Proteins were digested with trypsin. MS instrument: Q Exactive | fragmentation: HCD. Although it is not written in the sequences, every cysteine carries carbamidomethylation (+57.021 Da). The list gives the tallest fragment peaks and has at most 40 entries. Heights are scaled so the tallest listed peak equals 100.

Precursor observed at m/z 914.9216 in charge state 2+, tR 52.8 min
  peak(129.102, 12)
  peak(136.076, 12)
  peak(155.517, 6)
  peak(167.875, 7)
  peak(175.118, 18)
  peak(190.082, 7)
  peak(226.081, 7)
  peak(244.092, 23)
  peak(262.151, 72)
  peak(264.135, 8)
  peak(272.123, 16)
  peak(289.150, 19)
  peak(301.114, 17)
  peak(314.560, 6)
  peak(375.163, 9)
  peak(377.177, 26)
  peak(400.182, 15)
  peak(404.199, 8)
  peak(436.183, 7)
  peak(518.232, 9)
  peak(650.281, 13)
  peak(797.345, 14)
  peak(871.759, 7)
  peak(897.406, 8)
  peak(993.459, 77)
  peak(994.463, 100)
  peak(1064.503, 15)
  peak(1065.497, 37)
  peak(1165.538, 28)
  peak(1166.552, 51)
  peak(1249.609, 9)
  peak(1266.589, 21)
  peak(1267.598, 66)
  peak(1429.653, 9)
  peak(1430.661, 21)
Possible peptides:
1. VGDQYTTAPVFASDDSR	0.99
Elemental formula: C78H117N21O30
Theoretical neutral mass: 1827.8275 Da
Precursor error: +0.6 ppm
Explained intensity: 48%
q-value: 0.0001
Precursor neutral mass: 1827.829 Da
What each peak is: a2 at 129.10 | immonium Y at 136.08 | y1 at 175.12 | internal-DQ at 244.09 | y2 at 262.15 | b3 at 272.12 | internal-GDQ at 301.11 | y3 at 377.18 | b4 at 400.18 | y7 at 797.35 | y9 at 993.46 | y10 at 1064.50 | y11 at 1165.54 | y12 at 1266.59 | y13 at 1429.65